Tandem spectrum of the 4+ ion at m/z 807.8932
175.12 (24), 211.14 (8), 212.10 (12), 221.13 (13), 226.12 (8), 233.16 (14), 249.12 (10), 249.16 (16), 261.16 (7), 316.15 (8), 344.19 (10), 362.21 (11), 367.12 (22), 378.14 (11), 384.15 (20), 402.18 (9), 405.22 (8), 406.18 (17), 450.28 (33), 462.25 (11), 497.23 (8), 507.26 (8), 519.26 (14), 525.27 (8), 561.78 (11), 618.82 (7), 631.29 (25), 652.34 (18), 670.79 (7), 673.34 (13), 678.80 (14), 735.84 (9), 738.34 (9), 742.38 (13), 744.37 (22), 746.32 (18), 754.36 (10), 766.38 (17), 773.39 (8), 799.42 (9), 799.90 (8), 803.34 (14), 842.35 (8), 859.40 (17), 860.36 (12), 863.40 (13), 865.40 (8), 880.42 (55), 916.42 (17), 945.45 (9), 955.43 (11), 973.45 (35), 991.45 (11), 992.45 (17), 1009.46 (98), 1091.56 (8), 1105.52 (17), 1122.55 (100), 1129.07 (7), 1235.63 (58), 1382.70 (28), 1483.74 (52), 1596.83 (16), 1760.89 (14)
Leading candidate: IPGHGGPGAN(+0.98)GGPNGDLYITFIIENNSDFKR (98%)
PTMs: deamidation on N10; Precursor mass error: -6.2 ppm; Explained intensity: 78%; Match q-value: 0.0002; Protein's organism: Flavobacterium johnsoniae; Neutral mass: 3227.544 Da
Assignments:
175.12	y1
450.28	y3
652.34	y5
766.38	y6
880.42	y7
1009.46	y8
1122.55	y9
561.78	y9(2+)
1235.63	y10
1382.70	y11
1483.74	y12
742.38	y12(2+)
1596.83	y13
211.14	b2
405.22	b4
462.25	b5
519.26	b6
673.34	b8
744.37	b9
859.40	b10
916.42	b11
973.45	b12
678.80	b16(2+)
863.40	y7-NH3
991.45	y8-H2O
992.45	y8-NH3
1105.52	y9-NH3
955.43	b12-H2O
945.45	a12
212.10	int(PN)
221.13	int(TF-CO)
226.12	int(PGA)
233.16	int(FI-CO)
249.12	int(TF)
261.16	int(FI)
344.19	int(ITF-H2O)
362.21	int(ITF)
384.15	int(PNGD)
406.18	int(PGHGG)
497.23	int(PNGDL)
525.27	int(YITF)

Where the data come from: In terms of species, the sample is from Flavobacterium johnsoniae UW101. The sample: strain: UW101; material: soluble fraction; extract: SDS-PAGE gel bands, trypsin digest. Proteolytic enzyme: trypsin. Mass spectrometer used: Orbitrap Fusion Lumos.